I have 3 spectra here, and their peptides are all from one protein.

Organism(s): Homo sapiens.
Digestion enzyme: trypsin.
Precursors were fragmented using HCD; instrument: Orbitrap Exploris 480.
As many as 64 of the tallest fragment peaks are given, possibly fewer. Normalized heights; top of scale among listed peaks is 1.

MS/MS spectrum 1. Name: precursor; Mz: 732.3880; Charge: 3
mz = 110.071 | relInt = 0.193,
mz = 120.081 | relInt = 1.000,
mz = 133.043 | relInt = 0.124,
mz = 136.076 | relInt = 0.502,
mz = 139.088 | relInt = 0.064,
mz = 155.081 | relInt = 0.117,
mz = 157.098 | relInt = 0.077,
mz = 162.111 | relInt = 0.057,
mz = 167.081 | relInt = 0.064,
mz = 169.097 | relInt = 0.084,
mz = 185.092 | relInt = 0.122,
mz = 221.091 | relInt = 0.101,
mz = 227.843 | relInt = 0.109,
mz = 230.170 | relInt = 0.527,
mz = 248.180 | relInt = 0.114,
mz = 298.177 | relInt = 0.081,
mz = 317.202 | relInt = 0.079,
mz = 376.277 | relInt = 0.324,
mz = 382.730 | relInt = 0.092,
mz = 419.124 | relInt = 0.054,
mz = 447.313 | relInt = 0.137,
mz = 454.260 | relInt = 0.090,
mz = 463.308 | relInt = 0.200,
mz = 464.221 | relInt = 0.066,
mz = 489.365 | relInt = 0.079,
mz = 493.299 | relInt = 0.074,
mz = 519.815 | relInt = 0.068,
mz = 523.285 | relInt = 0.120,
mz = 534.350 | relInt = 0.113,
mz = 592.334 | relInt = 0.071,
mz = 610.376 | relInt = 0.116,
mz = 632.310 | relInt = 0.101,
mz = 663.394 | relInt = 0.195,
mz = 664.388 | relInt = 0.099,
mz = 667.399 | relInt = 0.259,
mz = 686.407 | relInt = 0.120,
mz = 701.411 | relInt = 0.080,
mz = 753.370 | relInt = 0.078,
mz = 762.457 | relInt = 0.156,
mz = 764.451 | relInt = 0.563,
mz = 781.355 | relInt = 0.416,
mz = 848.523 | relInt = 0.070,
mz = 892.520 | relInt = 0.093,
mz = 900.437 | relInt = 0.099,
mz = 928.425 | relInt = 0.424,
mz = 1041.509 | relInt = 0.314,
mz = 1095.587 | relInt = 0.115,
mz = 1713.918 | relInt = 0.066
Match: [TMT6plex]-DEGSYFLVYGAPGFSK[TMT6plex]
Certainty: 99%
Fragment annotation: immonium F at 120.081, immonium Y at 136.076, internal-PG at 155.081, internal-AP at 169.097, internal-YG at 221.091, tag ion at 230.170, a1 at 317.202, y1 at 376.277, y5^2+ at 382.730, y2 at 463.308, y3 at 610.376, y4 at 667.399, y5 at 764.451, b5 at 781.355, b6 at 928.425, b7 at 1041.509

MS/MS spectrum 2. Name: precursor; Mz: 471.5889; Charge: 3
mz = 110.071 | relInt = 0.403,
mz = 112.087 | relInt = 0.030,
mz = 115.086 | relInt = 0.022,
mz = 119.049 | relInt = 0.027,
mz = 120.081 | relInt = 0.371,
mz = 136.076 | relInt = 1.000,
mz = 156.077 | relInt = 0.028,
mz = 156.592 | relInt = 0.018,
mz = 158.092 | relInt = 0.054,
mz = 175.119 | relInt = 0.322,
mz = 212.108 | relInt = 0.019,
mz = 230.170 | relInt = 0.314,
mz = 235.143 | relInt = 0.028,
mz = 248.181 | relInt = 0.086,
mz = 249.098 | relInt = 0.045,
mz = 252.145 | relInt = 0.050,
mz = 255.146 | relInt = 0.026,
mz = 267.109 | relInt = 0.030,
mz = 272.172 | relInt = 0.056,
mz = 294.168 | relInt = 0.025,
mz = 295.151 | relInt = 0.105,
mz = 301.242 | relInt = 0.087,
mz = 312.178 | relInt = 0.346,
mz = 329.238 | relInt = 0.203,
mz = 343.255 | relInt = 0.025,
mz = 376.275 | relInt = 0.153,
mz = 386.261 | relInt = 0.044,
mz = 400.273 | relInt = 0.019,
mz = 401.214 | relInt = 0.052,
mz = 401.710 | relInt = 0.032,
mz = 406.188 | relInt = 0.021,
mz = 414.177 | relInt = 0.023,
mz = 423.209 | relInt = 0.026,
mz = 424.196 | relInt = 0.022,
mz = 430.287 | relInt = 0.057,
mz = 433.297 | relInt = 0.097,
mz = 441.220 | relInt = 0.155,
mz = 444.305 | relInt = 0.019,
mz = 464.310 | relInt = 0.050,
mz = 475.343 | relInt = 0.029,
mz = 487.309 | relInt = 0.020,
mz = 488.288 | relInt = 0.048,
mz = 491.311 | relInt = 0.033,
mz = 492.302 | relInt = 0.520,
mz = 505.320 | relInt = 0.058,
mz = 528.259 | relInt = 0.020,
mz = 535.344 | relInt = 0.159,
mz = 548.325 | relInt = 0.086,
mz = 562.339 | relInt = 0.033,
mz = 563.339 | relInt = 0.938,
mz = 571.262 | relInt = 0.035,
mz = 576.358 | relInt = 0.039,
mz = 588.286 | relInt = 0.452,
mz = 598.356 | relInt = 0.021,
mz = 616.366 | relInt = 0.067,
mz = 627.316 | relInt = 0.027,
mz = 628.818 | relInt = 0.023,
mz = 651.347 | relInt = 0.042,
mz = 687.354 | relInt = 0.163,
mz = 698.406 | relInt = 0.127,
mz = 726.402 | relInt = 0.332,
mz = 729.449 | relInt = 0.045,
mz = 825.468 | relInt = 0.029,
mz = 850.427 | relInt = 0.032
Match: [TMT6plex]-VYAYVFEHR
Certainty: 99%
Fragment annotation: immonium H at 110.071, immonium R-17 at 112.087, immonium F at 120.081, immonium Y at 136.076, y2^2+ at 156.592, y1-17 at 158.092, y1 at 175.119, y3-18^2+ at 212.108, tag ion at 230.170, internal-EH-18 at 249.098, internal-EH at 267.109, y2-18 at 294.168, y2-17 at 295.151, a1 at 301.242, y2 at 312.178, b1 at 329.238, internal-FEH at 414.177, y3-18 at 423.209, y3-17 at 424.196, y3 at 441.220, a2 at 464.310, b2 at 492.302, a3 at 535.344, b3 at 563.339, y4-17 at 571.262, y4 at 588.286, y5 at 687.354, a4 at 698.406, b4 at 726.402, b5 at 825.468, y6 at 850.427

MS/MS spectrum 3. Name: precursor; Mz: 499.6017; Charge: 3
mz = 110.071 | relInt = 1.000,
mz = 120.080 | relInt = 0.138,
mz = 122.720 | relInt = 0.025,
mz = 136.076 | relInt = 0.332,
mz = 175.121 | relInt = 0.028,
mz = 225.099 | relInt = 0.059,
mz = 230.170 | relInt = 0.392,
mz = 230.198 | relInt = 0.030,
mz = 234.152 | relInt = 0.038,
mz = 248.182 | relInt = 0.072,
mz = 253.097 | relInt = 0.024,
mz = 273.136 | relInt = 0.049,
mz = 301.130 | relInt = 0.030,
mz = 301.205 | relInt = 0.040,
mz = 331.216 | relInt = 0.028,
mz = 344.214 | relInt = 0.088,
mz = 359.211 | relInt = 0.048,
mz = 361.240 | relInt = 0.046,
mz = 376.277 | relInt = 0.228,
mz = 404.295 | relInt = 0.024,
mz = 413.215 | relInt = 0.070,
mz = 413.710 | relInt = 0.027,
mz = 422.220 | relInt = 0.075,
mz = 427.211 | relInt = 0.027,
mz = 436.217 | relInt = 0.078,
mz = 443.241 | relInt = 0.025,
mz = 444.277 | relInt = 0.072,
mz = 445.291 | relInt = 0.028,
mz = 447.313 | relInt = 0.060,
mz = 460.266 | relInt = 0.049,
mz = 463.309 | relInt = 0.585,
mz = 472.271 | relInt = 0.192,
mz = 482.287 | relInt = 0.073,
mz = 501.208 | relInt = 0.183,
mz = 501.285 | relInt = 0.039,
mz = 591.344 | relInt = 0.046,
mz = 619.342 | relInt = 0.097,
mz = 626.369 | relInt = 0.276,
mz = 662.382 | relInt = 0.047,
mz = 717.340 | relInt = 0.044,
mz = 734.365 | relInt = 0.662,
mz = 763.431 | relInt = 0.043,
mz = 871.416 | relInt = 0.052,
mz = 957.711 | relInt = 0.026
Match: [TMT6plex]-NQFDHYSK[TMT6plex]
Certainty: 99%
Fragment annotation: immonium H at 110.071, immonium F at 120.080, immonium Y at 136.076, tag ion at 230.170, internal-HY-28 at 273.136, internal-HY at 301.130, b1 at 344.214, y1 at 376.277, b5-18^2+ at 427.211, b5^2+ at 436.217, a2 at 444.277, y2 at 463.309, b2 at 472.271, a3 at 591.344, b3 at 619.342, y3 at 626.369, b4-17 at 717.340, b4 at 734.365, y4 at 763.431

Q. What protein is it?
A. Acetylcholinesterase (ACHE, P22303).

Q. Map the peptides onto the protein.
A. DEGSYFLVYGAPGFSK (364-379), VYAYVFEHR (456-464), NQFDHYSK (600-607).

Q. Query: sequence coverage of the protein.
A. 33/614 residues (5%).